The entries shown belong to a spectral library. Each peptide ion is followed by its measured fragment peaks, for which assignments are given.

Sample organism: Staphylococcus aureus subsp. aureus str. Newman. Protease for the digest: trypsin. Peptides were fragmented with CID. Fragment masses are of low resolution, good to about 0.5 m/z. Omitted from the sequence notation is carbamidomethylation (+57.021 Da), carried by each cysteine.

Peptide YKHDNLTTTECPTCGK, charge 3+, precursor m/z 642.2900
207.08 83
234.13 80
235.11 56
278.08 59
294.20 320
346.24 79 y3-H2O
349.10 517
361.67 128 y6²⁺
391.20 223
408.17 450
423.09 71
427.74 70
436.65 155 b7²⁺
451.31 126
453.11 116
468.22 305
478.37 124 b8-H2O²⁺
487.30 63 b8²⁺
496.21 234
502.23 69
518.32 115 y9-H2O²⁺
520.04 79
527.34 130 y9²⁺
528.66 192
537.78 191 b9²⁺
544.45 79
562.22 502 y5
563.31 117 y5 iso1
567.05 63
571.34 126
576.00 141
584.72 143
588.15 66
589.51 107
593.43 205 b10-H2O²⁺
602.29 339 b10²⁺
602.93 98
607.32 177
609.75 155
612.12 133
613.01 64
616.31 70
619.95 119
621.79 191
624.33 357
625.26 320
630.41 999
631.17 63
633.05 140
633.88 99
668.04 61
673.63 132
682.38 590 b11²⁺
705.33 87 y6-NH3
722.31 417 y6
723.21 63 y6 iso1
771.49 89 b6
808.57 67 y14-H2O²⁺
817.73 82 y14²⁺
851.37 347 y7
873.53 59
952.38 135 y8
973.47 66 b8
1053.64 106
Estimated confidence: 99%

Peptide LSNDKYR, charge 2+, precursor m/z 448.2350
147.17 31
157.17 29 y1-H2O
175.12 35 y1
185.24 37
274.33 31
298.43 35
313.10 37
316.19 29
326.45 26
333.25 69
338.27 76 y2
339.23 33
340.07 26
343.08 27
344.14 70
346.76 33
348.22 196 y5²⁺
349.15 39
361.18 31
365.34 29
372.30 26
383.25 84
384.51 44
385.28 61
386.21 43
390.41 51
391.69 301 y6²⁺
392.30 128
396.55 47
398.20 38
400.11 48
401.55 55
402.40 38
403.54 35
411.54 74
412.37 42
416.42 29
417.62 60
426.11 39
430.31 307 b4
431.20 71 b4 iso1
432.15 321
432.93 38
433.68 34
435.48 27
438.95 999 prec-H2O²⁺
439.88 327
440.61 29
466.47 89 y3
558.41 31 b5
579.31 107
580.42 49
581.43 51 y4
582.37 27
607.44 36
622.50 52
678.49 33
695.46 178 y5
696.53 52 y5 iso1
747.49 52
748.49 116
765.53 35
782.48 75 y6
783.55 52
Estimated confidence: 99%